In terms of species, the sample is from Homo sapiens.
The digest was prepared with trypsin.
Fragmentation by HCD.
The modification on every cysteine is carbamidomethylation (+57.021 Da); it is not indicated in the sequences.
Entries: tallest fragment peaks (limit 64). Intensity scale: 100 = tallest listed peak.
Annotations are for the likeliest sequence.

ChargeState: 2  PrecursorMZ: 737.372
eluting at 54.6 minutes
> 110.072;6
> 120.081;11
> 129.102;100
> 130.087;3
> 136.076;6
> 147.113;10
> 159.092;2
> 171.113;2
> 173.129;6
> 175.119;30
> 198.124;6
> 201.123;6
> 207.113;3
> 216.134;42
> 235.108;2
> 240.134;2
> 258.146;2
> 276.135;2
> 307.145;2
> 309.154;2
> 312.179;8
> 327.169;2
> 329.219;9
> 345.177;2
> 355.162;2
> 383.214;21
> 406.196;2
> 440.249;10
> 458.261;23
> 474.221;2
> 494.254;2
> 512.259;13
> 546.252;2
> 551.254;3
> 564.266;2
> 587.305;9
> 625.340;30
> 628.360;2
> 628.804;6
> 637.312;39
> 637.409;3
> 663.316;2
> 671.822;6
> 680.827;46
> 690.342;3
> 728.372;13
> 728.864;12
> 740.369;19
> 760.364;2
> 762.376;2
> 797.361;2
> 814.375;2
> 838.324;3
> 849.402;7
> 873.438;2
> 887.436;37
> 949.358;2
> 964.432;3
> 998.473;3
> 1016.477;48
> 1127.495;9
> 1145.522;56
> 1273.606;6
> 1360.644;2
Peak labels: 175.119 is y1; 312.179 is y2; 383.214 is y3; 512.259 is y4; 625.340 is y5; 740.369 is y6; 887.436 is y7; 1016.477 is y8; 1145.522 is y9; 1273.606 is y10; 637.312 is y10(2+); 1360.644 is y11; 680.827 is y11(2+); 201.123 is b2; 329.219 is b3; 458.261 is b4; 587.305 is b5; 849.402 is b7; 494.254 is y4-H2O; 998.473 is y8-H2O; 1127.495 is y9-H2O; 564.266 is y9-H2O(2+); 628.804 is y10-NH3(2+); 671.822 is y11-H2O(2+); 440.249 is b4-H2O; 173.129 is a2; 728.372 is prec-H2O(2+); 728.864 is prec-NH3(2+); 198.124 is int SK-H2O; 216.134 is int SK; 240.134 is int KE-H2O; 258.146 is int KE; 327.169 is int SKE-H2O; 345.177 is int SKE; 474.221 is int SKEE; 110.072 is immonium H; 120.081 is immonium F
Peptide: ISKEEFDLEAHR
Estimated confidence: high, 99%
Other possibilities: nothing close
Formula: C64H100N18O22
Share of listed intensity explained: 77%
Backbone bonds with an ion: 11 of 11
Protein: Transcriptional adapter 1 (TADA1, Q96BN2)
Order taken from the database: none